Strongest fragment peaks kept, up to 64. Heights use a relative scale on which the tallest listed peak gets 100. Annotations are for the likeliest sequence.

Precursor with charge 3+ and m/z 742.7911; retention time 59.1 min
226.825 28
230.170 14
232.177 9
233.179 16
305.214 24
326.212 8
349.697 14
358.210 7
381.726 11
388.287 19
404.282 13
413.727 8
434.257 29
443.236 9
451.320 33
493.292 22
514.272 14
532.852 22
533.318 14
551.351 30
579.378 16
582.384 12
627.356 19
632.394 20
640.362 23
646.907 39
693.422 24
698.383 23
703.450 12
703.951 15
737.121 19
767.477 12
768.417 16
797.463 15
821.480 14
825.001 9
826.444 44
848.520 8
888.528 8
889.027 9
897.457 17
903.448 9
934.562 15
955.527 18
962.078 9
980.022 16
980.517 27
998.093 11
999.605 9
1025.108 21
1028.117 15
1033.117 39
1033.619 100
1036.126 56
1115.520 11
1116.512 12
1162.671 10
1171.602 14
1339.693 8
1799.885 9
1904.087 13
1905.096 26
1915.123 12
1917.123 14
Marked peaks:
* 305.214 = cleaved tag
* 434.257 = b1
* 451.320 = y1
* 532.852 = b4++
* 579.378 = y2
* 582.384 = b5++
* 632.394 = b3
* 646.907 = b6++
* 693.422 = y3
* 703.450 = b7++
* 703.951 = b7++ 13C
* 737.121 = precursor-NH3+++
* 767.477 = b8++
* 821.480 = y4
* 888.528 = b10++
* 889.027 = b10++ 13C
* 934.562 = y5
* 1162.671 = y7
Candidate: [TMTpro]-EVVK[TMTpro]VELQNQK[TMTpro]
Match probability: 99%
Formula: C81[13C]21H175N19[15N]6O28 | Monoisotopic mass: 2225.3565 Da | Precursor error: -2.3 ppm | Intensity explained: 28% | Cleavages seen: 9 of 10 | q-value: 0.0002 | Observed mass: 2225.351 Da | Stretches of unproven order: none

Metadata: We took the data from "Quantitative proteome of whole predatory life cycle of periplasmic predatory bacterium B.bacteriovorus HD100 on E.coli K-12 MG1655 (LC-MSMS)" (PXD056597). Organism: Bdellovibrio bacteriovorus HD100. Sample conditions: strain: HD100 and K-12 MG1655; material: cell pellet; genotype: wild type; medium: Ca/HEPES buffer. The digesting enzyme was trypsin. The spectra were recorded on Orbitrap Fusion Lumos.